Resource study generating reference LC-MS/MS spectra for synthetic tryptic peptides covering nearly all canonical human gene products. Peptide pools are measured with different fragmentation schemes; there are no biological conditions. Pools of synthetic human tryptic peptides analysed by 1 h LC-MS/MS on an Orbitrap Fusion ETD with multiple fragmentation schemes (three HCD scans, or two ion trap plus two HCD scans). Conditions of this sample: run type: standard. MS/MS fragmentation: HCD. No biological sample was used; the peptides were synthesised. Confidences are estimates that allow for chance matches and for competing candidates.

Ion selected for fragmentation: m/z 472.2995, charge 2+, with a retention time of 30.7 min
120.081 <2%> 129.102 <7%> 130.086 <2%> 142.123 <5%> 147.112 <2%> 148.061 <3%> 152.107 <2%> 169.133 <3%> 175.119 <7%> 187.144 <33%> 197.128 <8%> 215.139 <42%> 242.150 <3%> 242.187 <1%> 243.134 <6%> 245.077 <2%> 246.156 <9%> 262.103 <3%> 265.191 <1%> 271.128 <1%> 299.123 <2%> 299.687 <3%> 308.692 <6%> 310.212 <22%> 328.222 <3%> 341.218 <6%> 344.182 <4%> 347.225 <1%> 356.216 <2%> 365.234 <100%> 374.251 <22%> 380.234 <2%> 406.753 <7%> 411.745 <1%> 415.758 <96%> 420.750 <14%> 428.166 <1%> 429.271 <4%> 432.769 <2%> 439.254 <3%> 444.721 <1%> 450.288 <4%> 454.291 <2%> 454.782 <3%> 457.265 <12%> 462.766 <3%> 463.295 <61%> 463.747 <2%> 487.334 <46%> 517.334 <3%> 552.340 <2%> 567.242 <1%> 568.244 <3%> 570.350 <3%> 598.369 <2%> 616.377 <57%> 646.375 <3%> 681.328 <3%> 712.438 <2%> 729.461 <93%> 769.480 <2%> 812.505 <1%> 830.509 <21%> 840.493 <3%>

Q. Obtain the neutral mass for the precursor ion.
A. That works out to 942.584 Da: (m/z − 1.00728) × 2.

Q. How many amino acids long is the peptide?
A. Peptide length = 8 residues.

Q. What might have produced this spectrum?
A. LTLELKAR (99%)

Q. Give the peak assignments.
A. {"175.119": "y(1)+", "246.156": "y(2)+", "374.251": "y(3)+", "487.334": "y(4)+", "616.377": "y(5)+", "308.692": "y(5)++", "729.461": "y(6)+", "365.234": "y(6)++", "830.509": "y(7)+", "415.758": "y(7)++", "215.139": "b(2)+", "328.222": "b(3)+", "457.265": "b(4)+", "570.350": "b(5)+", "769.480": "b(7)+", "598.369": "y(5)-H2O+", "299.687": "y(5)-H2O++", "712.438": "y(6)-NH3+", "812.505": "y(7)-H2O+", "406.753": "y(7)-H2O++", "197.128": "b(2)-H2O+", "310.212": "b(3)-H2O+", "439.254": "b(4)-H2O+", "552.340": "b(5)-H2O+", "187.144": "a(2)+", "429.271": "a(4)+", "463.295": "precursor-H2O++", "242.187": "internal LK", "243.134": "internal LE", "344.182": "internal TLE", "356.216": "internal LEL"}